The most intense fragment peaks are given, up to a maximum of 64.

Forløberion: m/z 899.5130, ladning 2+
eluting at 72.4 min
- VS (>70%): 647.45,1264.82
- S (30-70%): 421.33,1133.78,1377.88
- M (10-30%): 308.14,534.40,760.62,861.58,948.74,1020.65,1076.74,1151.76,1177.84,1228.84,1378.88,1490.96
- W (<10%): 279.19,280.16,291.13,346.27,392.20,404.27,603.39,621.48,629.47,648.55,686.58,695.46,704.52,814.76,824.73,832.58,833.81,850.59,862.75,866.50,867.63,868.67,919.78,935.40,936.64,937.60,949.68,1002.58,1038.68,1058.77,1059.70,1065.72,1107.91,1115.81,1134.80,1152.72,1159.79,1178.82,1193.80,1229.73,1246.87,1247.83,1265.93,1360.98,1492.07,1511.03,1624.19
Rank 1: [Carbamidomethyl]-IHLISTQSTIPYVLR (70%); else IH[Carbamidomethyl]LISTQSTIPYVLR (15%)
The fragments leave the site open.
Labelled peaks for the first candidate: 647.45 -> y5; 760.62 -> y6; 861.58 -> y7; 948.74 -> y8; 1076.74 -> y9; 1177.84 -> y10; 1264.82 -> y11; 1377.88 -> y12; 1490.96 -> y13; 814.76 -> y14++; 308.14 -> b2; 421.33 -> b3; 534.40 -> b4; 621.48 -> b5; 850.59 -> b7; 937.60 -> b8; 1038.68 -> b9; 1151.76 -> b10; 1511.03 -> b13; 629.47 -> y5-H2O; 1058.77 -> y9-H2O; 1159.79 -> y10-H2O; 1246.87 -> y11-H2O; 603.39 -> b5-H2O; 704.52 -> b6-H2O; 832.58 -> b7-H2O; 1020.65 -> b9-H2O; 1133.78 -> b10-H2O; 648.55 -> y5 13C; 862.75 -> y7 13C; 949.68 -> y8 13C; 1134.80 -> b10-H2O 13C; 1152.72 -> b10 13C; 1178.82 -> y10 13C; 1265.93 -> y11 13C; 1378.88 -> y12 13C; 1492.07 -> y13 13C

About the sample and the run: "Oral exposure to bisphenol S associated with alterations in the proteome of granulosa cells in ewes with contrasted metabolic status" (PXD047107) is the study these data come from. Sampled organism(s): Ovis aries. The study examines how chronic oral bisphenol S exposure (0 or 50 µg/kg/day) affects the granulosa cell proteome of ewes on restricted or well-fed diets, in a 2x2 design with 4 pooled biological replicates per group. Conditions of this sample: strain: Ile-de-France; material: granulosa cells from preovulatory follicles; fraction: gel band 3. Enzyme: trypsin. Data acquired on LTQ Orbitrap Velos. Expect fragment mass errors of up to 0.5 m/z.